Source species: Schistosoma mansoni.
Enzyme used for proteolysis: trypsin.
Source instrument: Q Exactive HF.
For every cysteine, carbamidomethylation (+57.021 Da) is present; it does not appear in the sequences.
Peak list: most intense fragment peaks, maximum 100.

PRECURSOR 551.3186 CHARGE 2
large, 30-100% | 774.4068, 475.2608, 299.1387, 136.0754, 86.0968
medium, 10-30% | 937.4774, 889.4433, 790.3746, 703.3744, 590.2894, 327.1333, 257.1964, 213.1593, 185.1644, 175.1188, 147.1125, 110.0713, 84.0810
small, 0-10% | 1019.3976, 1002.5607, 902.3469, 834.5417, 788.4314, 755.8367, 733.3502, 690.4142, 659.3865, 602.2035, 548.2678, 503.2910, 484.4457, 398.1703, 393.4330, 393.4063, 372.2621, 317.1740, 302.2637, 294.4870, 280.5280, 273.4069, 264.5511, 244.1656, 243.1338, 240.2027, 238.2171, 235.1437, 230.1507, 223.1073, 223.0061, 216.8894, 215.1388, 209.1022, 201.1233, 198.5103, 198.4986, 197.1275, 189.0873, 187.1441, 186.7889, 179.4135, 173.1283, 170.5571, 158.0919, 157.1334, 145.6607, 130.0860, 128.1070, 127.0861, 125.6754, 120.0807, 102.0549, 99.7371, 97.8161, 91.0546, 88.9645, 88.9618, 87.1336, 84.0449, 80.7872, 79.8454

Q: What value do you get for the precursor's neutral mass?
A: By the relation M = (m/z − 1.00728) × 2, M is 1100.623 Da.

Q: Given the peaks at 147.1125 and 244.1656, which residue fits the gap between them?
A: Between the peaks lies a gap of 97.0531, matching proline (P), for which the residue mass is 97.0528.

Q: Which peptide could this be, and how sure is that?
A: VTLEWTKPK, probability 0.99

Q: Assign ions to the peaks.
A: 84.0449 is immonium E-H2O, 84.0810 is immonium K-NH3, 86.0968 is immonium L/I, 102.0549 is immonium E, 130.0860 is y1-NH3+, 147.1125 is y1+, 173.1283 is a2+, 201.1233 is b2+, 244.1656 is y2+, 372.2621 is y3+, 659.3865 is y5+, 788.4314 is y6+, 1002.5607 is y8+
Further peaks fit a co-eluting peptide: YYAIDTGAAR (2+, m/z 550.77): 175.1188 is y1+, 327.1333 is b2+, 398.1703 is b3+, 475.2608 is y5+, 590.2894 is y6+, 703.3744 is y7+, 774.4068 is y8+, 937.4774 is y9+